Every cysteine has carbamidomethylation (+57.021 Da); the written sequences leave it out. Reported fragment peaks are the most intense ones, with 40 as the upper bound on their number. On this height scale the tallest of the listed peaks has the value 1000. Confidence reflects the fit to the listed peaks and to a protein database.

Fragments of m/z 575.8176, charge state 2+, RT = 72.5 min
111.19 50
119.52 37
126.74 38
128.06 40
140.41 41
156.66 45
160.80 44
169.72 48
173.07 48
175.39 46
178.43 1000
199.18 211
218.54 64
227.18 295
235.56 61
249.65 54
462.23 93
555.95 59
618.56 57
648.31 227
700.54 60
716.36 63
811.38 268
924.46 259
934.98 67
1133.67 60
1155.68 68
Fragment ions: [(462.23, "y4+"), (648.31, "y5+ +W"), (811.38, "y6+ +Y"), (924.46, "y7+ +I"), (227.18, "b2+ +LL"), (199.18, "a2+")]
Suggested sequence: LLIYWAS[+27.9949]TR (0.55); alternatively LLIYWAST[+27.9949]R (0.30); alternatively another sequence or form (0.15)
Same sequence; the site is what is uncertain.
Source protein: Immunoglobulin kappa variable 4-1 (IGKV4-1, P06312)
Position in protein: 72-80
Organism: Homo sapiens
Measured neutral mass: 1149.621 Da

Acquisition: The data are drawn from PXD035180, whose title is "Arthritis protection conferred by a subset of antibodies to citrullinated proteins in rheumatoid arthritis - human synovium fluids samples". The origin of the sample is Homo sapiens. Sample details: material: synovial fluid, immunoprecipitated; clinical group: rheumatoid arthritis. Cleaved with trypsin. The fragmentation method was HCD, and the measurements were made on Orbitrap Fusion Lumos.